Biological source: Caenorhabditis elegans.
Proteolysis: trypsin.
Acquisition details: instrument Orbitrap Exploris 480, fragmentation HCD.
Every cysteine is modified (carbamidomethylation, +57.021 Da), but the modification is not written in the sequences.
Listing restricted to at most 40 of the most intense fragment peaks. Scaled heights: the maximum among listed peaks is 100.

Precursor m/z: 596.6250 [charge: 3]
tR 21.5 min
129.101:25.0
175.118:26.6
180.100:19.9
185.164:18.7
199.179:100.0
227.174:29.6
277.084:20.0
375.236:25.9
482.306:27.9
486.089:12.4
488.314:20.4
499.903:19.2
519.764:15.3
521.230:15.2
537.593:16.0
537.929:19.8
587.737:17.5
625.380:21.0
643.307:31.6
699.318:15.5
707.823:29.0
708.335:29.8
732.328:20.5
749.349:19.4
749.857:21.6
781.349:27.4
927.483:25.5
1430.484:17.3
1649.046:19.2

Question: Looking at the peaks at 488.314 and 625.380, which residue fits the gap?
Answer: The spacing comes out at 137.066. That corresponds to histidine (H), residue mass 137.059.

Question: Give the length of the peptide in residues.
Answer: 15 residues long.

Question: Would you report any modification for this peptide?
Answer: Yes, modified as follows: oxidation on M3.

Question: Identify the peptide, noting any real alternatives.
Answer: IIM(ox)ENDESNTHLTVR - high

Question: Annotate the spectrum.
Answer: y(1) (175.118) | a(2) (199.179) | b(2) (227.174) | internal M(ox)E (277.084) | y(3) (375.236) | y(4) (488.314) | y(9)-18^2+ (519.764) | y(13)^3+ (521.230) | y(5) (625.380) | y(11)^2+ (643.307) | y(12)-17^2+ (699.318) | y(12)^2+ (707.823) | b(6) (732.328) | y(13)-64^2+ (749.349) | y(13)-64^2+ iso1 (749.857) | y(13)^2+ (781.349) | y(8) (927.483)